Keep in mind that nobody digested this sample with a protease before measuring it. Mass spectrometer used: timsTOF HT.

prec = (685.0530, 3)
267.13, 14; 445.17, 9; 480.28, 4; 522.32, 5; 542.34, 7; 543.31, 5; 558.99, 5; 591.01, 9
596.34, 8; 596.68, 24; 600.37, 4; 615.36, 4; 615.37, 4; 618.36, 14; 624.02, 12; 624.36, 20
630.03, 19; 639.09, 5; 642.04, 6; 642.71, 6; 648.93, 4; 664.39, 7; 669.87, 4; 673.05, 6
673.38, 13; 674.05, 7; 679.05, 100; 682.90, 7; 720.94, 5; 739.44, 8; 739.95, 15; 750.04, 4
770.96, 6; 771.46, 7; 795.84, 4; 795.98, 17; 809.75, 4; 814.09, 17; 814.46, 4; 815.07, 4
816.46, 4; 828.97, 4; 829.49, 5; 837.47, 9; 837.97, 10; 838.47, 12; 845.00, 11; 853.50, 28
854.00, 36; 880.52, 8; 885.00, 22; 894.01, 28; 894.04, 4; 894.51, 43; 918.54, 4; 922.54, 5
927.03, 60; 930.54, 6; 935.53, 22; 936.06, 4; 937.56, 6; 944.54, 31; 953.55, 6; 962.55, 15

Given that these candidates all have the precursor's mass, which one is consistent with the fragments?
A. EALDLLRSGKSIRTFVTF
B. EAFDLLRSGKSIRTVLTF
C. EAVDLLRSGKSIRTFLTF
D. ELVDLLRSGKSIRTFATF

Option: B; peptide: EAFDLLRSGKSIRTVLTF. Matched b and y ions stand at 5 for A, 10 for B, 6 for C and 4 for D.

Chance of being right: 99%
Fragment matches: y2 at 267.13, b4-18 at 445.17, y11-17^2 at 596.34, y16^3 at 618.36, y17^3 at 642.04, prec-18^3 at 679.05, y12^2 at 682.90, y13^2 at 739.44, y14^2 at 795.98, b15^2 at 837.47, b15^2 isotope at 837.97, b15^2 2nd isotope at 838.47, y15-17^2 at 845.00, y15^2 at 853.50, y15^2 isotope at 854.00, b16-18^2 at 885.00, b16^2 at 894.01, b16^2 isotope at 894.51, y8-18 at 918.54, y16^2 at 927.03, b17-18^2 at 935.53, b17^2 at 944.54, y17-18^2 at 953.55, y17^2 at 962.55